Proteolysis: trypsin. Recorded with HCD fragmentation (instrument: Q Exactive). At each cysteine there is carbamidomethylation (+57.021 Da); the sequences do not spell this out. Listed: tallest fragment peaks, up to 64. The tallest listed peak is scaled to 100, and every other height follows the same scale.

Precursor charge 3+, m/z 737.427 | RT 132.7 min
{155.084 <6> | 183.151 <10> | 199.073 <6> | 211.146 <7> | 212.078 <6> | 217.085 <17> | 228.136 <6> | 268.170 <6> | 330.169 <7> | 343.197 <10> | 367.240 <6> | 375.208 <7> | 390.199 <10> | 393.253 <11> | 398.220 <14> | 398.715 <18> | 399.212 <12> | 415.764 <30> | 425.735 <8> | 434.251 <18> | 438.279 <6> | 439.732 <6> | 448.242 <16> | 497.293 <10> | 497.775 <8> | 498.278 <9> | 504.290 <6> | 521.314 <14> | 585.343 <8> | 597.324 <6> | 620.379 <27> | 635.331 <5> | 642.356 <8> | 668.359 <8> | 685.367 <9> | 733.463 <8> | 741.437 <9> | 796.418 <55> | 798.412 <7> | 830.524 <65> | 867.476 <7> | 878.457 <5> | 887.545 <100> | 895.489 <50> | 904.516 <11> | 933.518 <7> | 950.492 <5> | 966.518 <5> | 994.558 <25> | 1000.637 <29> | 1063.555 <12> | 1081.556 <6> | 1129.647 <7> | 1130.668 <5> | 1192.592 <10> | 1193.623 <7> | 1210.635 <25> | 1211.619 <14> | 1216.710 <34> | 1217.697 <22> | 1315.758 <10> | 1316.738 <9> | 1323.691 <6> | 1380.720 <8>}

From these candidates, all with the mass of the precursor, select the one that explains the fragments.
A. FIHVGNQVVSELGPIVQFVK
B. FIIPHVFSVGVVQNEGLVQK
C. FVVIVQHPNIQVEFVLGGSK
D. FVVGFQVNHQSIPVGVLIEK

A, i.e. FIHVGNQVVSELGPIVQFVK.

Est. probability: 99%
What each peak is:
| m/z | ion |
|---|---|
| 155.08 | int GP |
| 183.15 | int PI-CO |
| 199.07 | int SE-H2O |
| 211.15 | int PI |
| 217.09 | int SE |
| 228.14 | int QV |
| 268.17 | int LGP |
| 330.17 | int SEL |
| 367.24 | y6++ |
| 375.21 | int VQF |
| 390.20 | b7-NH3++ |
| 393.25 | y3 |
| 398.22 | b3 |
| 398.72 | b7++ |
| 415.76 | y7++ |
| 438.28 | int PIVQ |
| 439.73 | b8-NH3++ |
| 448.24 | b8++ |
| 497.29 | b4 |
| 497.78 | b9++ |
| 498.28 | b9++ M+1 |
| 504.29 | y4-NH3 |
| 521.31 | y4 |
| 585.34 | int PIVQF |
| 620.38 | y5 |
| 668.36 | b6 |
| 733.46 | y6 |
| 796.42 | b7 |
| 830.52 | y7 |
| 878.46 | b8-NH3 |
| 887.55 | y8 |
| 895.49 | b8 |
| 994.56 | b9 |
| 1000.64 | y9 |
| 1063.56 | b10-H2O |
| 1129.65 | y10 |
| 1192.59 | b11-H2O |
| 1193.62 | b11-NH3 |
| 1210.64 | b11 |
| 1216.71 | y11 |
| 1315.76 | y12 |
| 1323.69 | b12 |
| 1380.72 | b13 |